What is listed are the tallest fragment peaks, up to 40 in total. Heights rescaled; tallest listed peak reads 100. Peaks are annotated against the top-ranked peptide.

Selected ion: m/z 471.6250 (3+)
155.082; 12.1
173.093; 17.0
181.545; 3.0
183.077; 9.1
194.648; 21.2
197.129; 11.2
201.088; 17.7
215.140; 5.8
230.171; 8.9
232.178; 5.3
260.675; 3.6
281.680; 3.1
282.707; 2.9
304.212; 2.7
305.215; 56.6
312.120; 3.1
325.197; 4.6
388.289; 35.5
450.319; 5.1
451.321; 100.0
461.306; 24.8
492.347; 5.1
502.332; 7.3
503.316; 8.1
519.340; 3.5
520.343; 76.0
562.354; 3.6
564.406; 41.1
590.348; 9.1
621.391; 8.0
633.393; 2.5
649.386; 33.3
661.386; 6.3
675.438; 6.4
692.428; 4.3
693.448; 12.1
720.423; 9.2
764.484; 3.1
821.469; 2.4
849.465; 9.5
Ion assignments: 451.32 = y1, 564.41 = y2, 282.71 = y2^2+, 693.45 = y3, 764.48 = y4, 520.34 = b2, 260.68 = b2^2+, 649.39 = b3, 325.20 = b3^2+, 720.42 = b4, 849.47 = b5, 675.44 = y3-H2O, 502.33 = b2-H2O, 503.32 = b2-NH3, 492.35 = a2, 621.39 = a3, 692.43 = a4, 821.47 = a5, 173.09 = EA-CO internal, 183.08 = EA-H2O internal, 201.09 = EA internal, 562.35 = K[+304.2071]E internal, 633.39 = K[+304.2071]EA internal, 305.22 = whole tag
Putative IDs:
  SK[+304.2071]EAEIK[+304.2071]: very likely, 95%
Modified residues: a TMTpro tag on K2 and a TMTpro tag on K7
Calculated monoisotopic mass: 1411.8532 Da
Precursor mass error: -0.0 ppm
Matched intensity: 73%
Backbone bonds with an ion: 5 of 6
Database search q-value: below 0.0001

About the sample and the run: Organism of origin: Mus musculus. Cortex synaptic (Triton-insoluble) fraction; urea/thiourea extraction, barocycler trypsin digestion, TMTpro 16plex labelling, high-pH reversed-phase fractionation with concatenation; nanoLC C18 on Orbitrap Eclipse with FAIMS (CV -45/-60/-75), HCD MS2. Sample details: strain: Ts65Dn x B6C3F1 offspring; material: cerebral cortex synaptic fraction; extract: Triton-insoluble synaptic fraction. Cleaved with trypsin.